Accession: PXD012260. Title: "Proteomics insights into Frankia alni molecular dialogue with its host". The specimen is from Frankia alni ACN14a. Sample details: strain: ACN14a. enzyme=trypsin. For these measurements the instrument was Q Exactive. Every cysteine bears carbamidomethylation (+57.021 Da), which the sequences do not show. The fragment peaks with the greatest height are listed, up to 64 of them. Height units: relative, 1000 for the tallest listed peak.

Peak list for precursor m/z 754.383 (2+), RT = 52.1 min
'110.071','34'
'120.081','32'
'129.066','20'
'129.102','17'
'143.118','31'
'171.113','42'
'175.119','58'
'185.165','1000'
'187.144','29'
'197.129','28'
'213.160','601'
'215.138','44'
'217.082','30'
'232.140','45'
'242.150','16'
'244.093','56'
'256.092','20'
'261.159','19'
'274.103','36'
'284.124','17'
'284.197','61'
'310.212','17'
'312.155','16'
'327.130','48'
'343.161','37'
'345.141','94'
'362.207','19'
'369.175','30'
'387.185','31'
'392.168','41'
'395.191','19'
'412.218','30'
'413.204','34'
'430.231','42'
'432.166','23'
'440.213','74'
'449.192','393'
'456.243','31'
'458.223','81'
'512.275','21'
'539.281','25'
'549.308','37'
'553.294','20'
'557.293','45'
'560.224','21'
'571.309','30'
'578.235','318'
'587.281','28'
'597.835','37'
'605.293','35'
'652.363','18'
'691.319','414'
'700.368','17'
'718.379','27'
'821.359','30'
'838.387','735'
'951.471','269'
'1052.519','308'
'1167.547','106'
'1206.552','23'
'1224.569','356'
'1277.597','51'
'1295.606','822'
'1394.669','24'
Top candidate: LVAGDTLFLEGCGR
How sure: very strong, 99%
Runners-up: n/a
Formula: C65H106N18O21S; Bonds covered: 13 of 13; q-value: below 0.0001; Taxon: Frankia alni; Precursor neutral mass: 1506.751 Da; Stretches of unproven order: none
Fragment matches: 175.119 [y1], 232.140 [y2], 392.168 [y3], 449.192 [y4], 578.235 [y5], 691.319 [y6], 838.387 [y7], 951.471 [y8], 1052.519 [y9], 1167.547 [y10], 1224.569 [y11], 1295.606 [y12], 1394.669 [y13], 213.160 [b2], 284.197 [b3], 456.243 [b5], 557.293 [b6], 432.166 [y4-NH3], 560.224 [y5-H2O], 821.359 [y7-NH3], 1206.552 [y11-H2O], 1277.597 [y12-H2O], 539.281 [b6-H2O], 652.363 [b7-H2O], 185.165 [a2], 129.066 [int(AG)], 143.118 [int(VA-CO)], 171.113 [int(VA)], 187.144 [int(TL-CO)], 197.129 [int(TL-H2O)], 215.138 [int(TL)], 217.082 [int(DT)], 244.093 [int(AGD)], 256.092 [int(GDT-H2O)], 261.159 [int(LF)], 274.103 [int(GDT)], 343.161 [int(VAGD)], 345.141 [int(AGDT)], 362.207 [int(TLF)], 387.185 [int(GDTL)], 120.081 [imm(F)]